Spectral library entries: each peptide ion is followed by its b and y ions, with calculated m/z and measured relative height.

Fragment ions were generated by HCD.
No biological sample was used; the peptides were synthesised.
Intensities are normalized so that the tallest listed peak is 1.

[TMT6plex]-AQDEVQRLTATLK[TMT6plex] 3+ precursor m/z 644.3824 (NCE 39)
301.207|0.360 [b1] 376.276|0.780 [y1]
429.266|0.220 [b2] 489.360|0.380 [y2]
516.342|0.080 [y7^2] 528.785|0.400 [b7^2]
544.293|1.000 [b3] 580.372|0.050 [y8^2]
585.327|0.030 [b8^2] 590.407|0.450 [y3]
629.906|0.420 [y9^2] 635.851|0.070 [b9^2]
661.445|0.440 [y4] 671.370|0.050 [b10^2]
673.335|0.840 [b4] 694.427|0.730 [y10^2]
721.894|0.130 [b11^2] 751.941|0.110 [y11^2]
762.492|0.410 [y5] 772.404|0.420 [b5]
778.436|0.080 [b12^2] 815.970|0.140 [y12^2]
875.576|0.260 [y6] 900.462|0.120 [b6]

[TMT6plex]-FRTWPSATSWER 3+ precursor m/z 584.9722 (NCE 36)
175.119|1.000 [y1] 267.173|0.124 [b2^2]
304.162|0.034 [y2] 317.697|0.124 [b3^2]
377.239|0.090 [b1] 410.737|0.067 [b4^2]
459.263|0.034 [b5^2] 467.225|0.079 [y8^2]
490.241|0.079 [y3] 502.779|0.056 [b6^2]
533.340|0.045 [b2] 538.298|0.079 [b7^2]
577.273|0.146 [y4] 588.822|0.157 [b8^2]
632.338|0.360 [b9^2] 678.321|0.202 [y5]
688.839|0.034 [y11^2] 725.377|0.169 [b10^2]
749.358|0.214 [y6] 789.899|0.281 [b11^2]
836.390|0.371 [y7] 933.442|0.607 [y8]
1075.589|0.022 [b7] 1119.522|0.101 [y9]
1220.569|0.079 [y10] 1263.668|0.079 [b9]

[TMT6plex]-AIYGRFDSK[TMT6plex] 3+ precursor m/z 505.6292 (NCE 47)
301.207|1.000 [b1] 376.276|0.280 [y1]
395.742|0.120 [b5^2] 414.291|0.840 [b2]
441.256|0.010 [y5^2] 463.308|0.650 [y2]
469.766|0.030 [y6^2] 526.790|0.150 [b7^2]
551.298|0.030 [y7^2] 570.306|0.030 [b8^2]
577.355|0.230 [b3] 578.335|0.280 [y3]
607.840|0.020 [y8^2] 634.376|0.130 [b4]
725.403|0.120 [y4] 938.526|0.010 [y6]

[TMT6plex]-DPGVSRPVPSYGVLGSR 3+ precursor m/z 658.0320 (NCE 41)
175.119|0.340 [y1] 262.151|0.030 [y2]
319.172|0.060 [y3] 345.197|0.990 [b1]
421.240|0.170 [b6^2] 432.257|0.060 [y4]
468.251|0.030 [y9^2] 469.766|0.020 [b7^2]
499.271|0.240 [b3] 519.301|0.060 [b8^2]
531.325|0.020 [y5] 566.311|0.030 [y11^2]
588.346|0.090 [y6] 598.340|0.300 [b4]
611.343|0.070 [b10^2] 644.362|0.030 [y12^2]
685.372|0.080 [b5] 687.878|0.020 [y13^2]
692.875|0.030 [b11^2] 721.385|0.250 [b12^2]
737.412|0.010 [y14^2] 751.410|0.070 [y7]
765.923|0.020 [y15^2] 770.920|0.130 [b13^2]
814.449|1.000 [y16^2] 827.462|0.030 [b14^2]
838.442|0.080 [y8] 855.972|0.030 [b15^2]
899.488|0.020 [b16^2] 935.495|0.370 [y9]
1034.563|0.020 [y10] 1131.616|0.270 [y11]

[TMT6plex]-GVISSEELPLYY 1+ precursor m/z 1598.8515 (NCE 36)
287.192|0.160 [b1] 345.145|0.040 [y2]
386.260|0.460 [b2] 499.344|0.330 [b3]
555.281|0.010 [y4] 586.376|0.260 [b4]
673.408|0.220 [b5] 802.451|0.680 [b6]
931.493|1.000 [b7] 1044.578|0.220 [b8]
1141.630|0.040 [b9] 1254.714|0.020 [b10]

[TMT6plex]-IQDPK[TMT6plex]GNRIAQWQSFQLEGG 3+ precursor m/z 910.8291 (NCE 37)
133.061|0.050 [y2] 262.103|0.020 [y3]
343.254|0.130 [b1] 375.187|0.020 [y4]
471.313|0.080 [b2] 520.829|0.030 [b5^2]
586.340|1.000 [b3] 684.412|0.050 [b8^2]
740.954|0.010 [b9^2] 776.472|0.050 [b10^2]
840.501|0.100 [b11^2] 933.541|0.080 [b12^2]
997.570|0.100 [b13^2] 1041.086|0.110 [b14^2]
1073.074|0.060 [y17^2] 1114.621|0.080 [b15^2]
1178.650|0.080 [b16^2]

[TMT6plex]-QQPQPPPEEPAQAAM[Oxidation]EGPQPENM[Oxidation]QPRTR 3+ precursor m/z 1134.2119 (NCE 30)
175.119|0.070 [y1] 276.167|0.020 [y2]
358.229|0.390 [b1] 402.711|0.010 [y6^2]
459.732|0.120 [y7^2] 486.287|1.000 [b2]
529.320|0.040 [y4] 572.780|0.060 [y9^2]
583.340|0.040 [b3] 657.379|0.020 [y5]
685.336|0.020 [y11^2] 711.399|0.770 [b4]
713.846|0.290 [y12^2] 778.368|0.030 [y13^2]
808.451|0.050 [b5] 887.404|0.010 [y15^2]
905.504|0.010 [b6] 1070.997|0.120 [y19^2]
1131.600|0.080 [b8] 1135.518|0.380 [y20^2]
1248.566|0.020 [y22^2] 1260.642|0.180 [b9]
1297.092|0.040 [y23^2] 1345.619|0.210 [y24^2]
1409.648|0.020 [y25^2] 1426.686|0.400 [y12]
1428.732|0.020 [b11] 1458.174|0.200 [y26^2]
1522.203|0.030 [y27^2] 1556.791|0.010 [b12]
1974.943|0.020 [b16]

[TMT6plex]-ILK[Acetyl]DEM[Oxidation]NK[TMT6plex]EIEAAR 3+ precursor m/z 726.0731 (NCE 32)
175.119|0.630 [y1] 246.156|0.060 [y2]
317.193|0.560 [y3] 343.254|0.620 [b1]
446.236|0.130 [y4] 456.338|0.340 [b2]
523.314|0.130 [y7^2] 559.320|0.270 [y5]
580.335|0.170 [y8^2] 626.444|0.250 [b3]
653.853|0.140 [y9^2] 688.362|0.120 [y6]
718.374|0.730 [y10^2] 741.471|1.000 [b4]
744.928|0.080 [b8^2] 809.450|0.230 [b9^2]
865.992|0.130 [b10^2] 870.513|0.230 [b5]
917.483|0.220 [y13^2] 930.513|0.220 [b11^2]
966.032|0.120 [b12^2] 1001.550|0.220 [b13^2]

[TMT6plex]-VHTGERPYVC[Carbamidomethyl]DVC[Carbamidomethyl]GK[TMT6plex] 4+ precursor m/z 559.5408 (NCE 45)
188.642|0.020 [y1^2] 217.152|0.020 [y2^2]
233.652|0.080 [b2^2] 284.176|0.030 [b3^2]
297.168|0.040 [y3^2] 303.842|0.010 [b6^3]
312.687|0.020 [b4^2] 329.239|0.390 [b1]
336.193|0.010 [b7^3] 376.276|0.400 [y1]
377.208|0.020 [b5^2] 390.547|0.030 [b8^3]
433.297|1.000 [y2] 455.259|0.110 [b6^2]
466.298|0.170 [b2] 503.785|0.030 [b7^2]
567.345|0.030 [b3] 585.317|0.210 [b8^2]
593.328|0.620 [y3] 624.367|0.020 [b4]
634.851|0.080 [b9^2] 692.396|0.050 [y4]
714.866|0.030 [b10^2] 753.409|0.070 [b5]
772.380|0.200 [b11^2] 807.423|0.020 [y5]
909.510|0.010 [b6]

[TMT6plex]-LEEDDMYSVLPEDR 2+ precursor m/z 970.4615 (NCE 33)
175.119|1.000 [y1] 290.146|0.510 [y2]
343.254|0.360 [b1] 472.297|0.340 [b2]
516.241|0.450 [y4] 601.339|0.090 [b3]
629.325|0.110 [y5] 716.366|0.360 [b4]
831.393|0.700 [b5] 962.434|0.460 [b6]
1109.530|0.570 [y9] 1125.497|0.320 [b7]
1212.529|0.140 [b8] 1224.557|0.270 [y10]
1311.598|0.150 [b9] 1424.682|0.260 [b10]
1468.626|0.130 [y12]

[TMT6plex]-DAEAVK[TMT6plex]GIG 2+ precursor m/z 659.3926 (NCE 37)
345.197|0.710 [b1] 416.234|0.180 [b2]
536.824|0.580 [b6^2] 545.277|0.760 [b3]
565.335|0.750 [b7^2] 603.403|0.630 [y4]
616.314|1.000 [b4] 621.877|0.470 [b8^2]
702.471|0.260 [y5] 715.382|0.790 [b5]
773.508|0.350 [y6] 902.551|0.230 [y7]
973.588|0.520 [y8]

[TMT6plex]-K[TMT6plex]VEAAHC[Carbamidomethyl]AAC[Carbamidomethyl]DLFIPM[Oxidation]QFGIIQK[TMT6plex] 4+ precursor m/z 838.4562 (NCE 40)
365.562|0.020 [b6^3] 376.276|0.370 [y1]
408.273|0.030 [b3^2] 418.906|0.090 [b7^3]
442.585|0.100 [b8^3] 443.792|0.040 [b4^2]
466.264|0.110 [b9^3] 479.310|0.210 [b5^2]
504.334|0.430 [y2] 519.607|0.030 [b10^3]
547.840|0.370 [b6^2] 557.950|0.360 [b11^3]
587.428|0.080 [b1] 595.644|0.040 [b12^3]
617.418|0.480 [y3] 627.855|0.350 [b7^2]
653.873|0.040 [y9^2] 663.374|0.290 [b8^2]
686.497|0.040 [b2] 698.892|0.280 [b9^2]
730.502|0.080 [y4] 778.908|0.060 [b10^2]
787.524|0.360 [y5] 815.539|0.070 [b3]
836.421|1.000 [b11^2] 886.576|0.100 [b4]
892.963|0.270 [b12^2] 934.592|0.160 [y6]
957.613|0.210 [b5] 966.497|0.100 [b13^2]
1062.651|0.090 [y7] 1094.672|0.110 [b6]
1306.739|0.050 [y9]

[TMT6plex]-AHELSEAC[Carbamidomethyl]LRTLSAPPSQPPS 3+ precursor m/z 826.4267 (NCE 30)
203.103|0.240 [y2] 300.155|1.000 [y3]
301.207|0.020 [b1] 438.266|0.020 [b2]
567.309|0.030 [b3] 612.299|0.020 [y6]
680.393|0.020 [b4] 698.864|0.020 [b10^2]
709.352|0.190 [y7] 749.388|0.030 [b11^2]
767.425|0.010 [b5] 791.406|0.040 [y15^2]
805.930|0.030 [b12^2] 849.446|0.150 [b13^2]
884.964|0.430 [b14^2] 896.468|0.020 [b6]
933.491|0.060 [b15^2] 967.505|0.010 [b7]
1025.533|0.140 [b17^2] 1081.552|0.090 [y11]
1089.036|0.020 [y20^2] 1089.562|0.800 [b18^2]
1768.921|0.020 [b14]